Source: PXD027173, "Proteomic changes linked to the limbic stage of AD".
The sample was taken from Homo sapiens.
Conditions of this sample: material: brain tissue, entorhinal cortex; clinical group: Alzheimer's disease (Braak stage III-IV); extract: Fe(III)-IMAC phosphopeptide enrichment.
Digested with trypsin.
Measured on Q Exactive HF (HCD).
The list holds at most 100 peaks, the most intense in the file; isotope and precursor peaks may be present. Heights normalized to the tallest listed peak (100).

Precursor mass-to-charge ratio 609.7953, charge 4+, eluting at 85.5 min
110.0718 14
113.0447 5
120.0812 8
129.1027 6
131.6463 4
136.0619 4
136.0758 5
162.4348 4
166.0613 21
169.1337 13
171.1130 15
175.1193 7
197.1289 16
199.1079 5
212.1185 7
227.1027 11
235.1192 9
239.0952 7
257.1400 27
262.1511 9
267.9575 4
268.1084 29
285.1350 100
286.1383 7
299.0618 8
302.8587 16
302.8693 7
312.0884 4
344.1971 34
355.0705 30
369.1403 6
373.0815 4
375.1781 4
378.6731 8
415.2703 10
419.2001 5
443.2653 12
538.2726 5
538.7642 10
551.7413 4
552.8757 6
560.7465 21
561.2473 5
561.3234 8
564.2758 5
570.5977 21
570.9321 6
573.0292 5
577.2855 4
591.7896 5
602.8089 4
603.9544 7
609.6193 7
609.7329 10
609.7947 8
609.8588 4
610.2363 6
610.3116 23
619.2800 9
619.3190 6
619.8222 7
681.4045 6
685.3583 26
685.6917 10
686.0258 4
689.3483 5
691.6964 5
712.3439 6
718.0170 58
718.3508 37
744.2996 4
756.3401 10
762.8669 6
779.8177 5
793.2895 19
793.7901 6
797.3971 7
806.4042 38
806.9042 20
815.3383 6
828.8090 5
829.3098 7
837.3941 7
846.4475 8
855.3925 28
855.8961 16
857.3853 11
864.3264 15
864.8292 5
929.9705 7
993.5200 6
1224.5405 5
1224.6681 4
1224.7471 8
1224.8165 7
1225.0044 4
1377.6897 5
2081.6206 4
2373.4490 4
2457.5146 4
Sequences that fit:
1. FHPVFVPHS(ph)APAVLTHNNESR | 0.90
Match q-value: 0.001
Order taken from the database: P3-V6, P7-A10, P11-L14, N17-E19
Ion assignments: 285.1350 -> b2 | 718.0170 -> y19^3 | 806.4042 -> y15-H3PO4^2 | 718.3508 -> y19^3 13C | 344.1971 -> int PVF | 855.3925 -> y15^2 | 257.1400 -> a2 | 570.5977 -> y15^3 | 806.9042 -> y15-H3PO4^2 13C | 855.8961 -> y15^2 13C | 110.0718 -> H immonium | 443.2653 -> int PVFV | 857.3853 -> y7 | 538.7642 -> y19^4 | 756.3401 -> y6 | 619.2800 -> y5 | 262.1511 -> y2 | 378.6731 -> y6^2 | 609.7947 -> p^4 | 120.0812 -> F immonium | 286.1383 -> b2 13C | 619.8222 -> y11^2 13C | 175.1193 -> y1 | 619.3190 -> y11^2 | 570.9321 -> y15^3 13C | 1377.6897 -> y13-H3PO4 | 689.3483 -> y13-H3PO4^2 | 573.0292 -> y20^4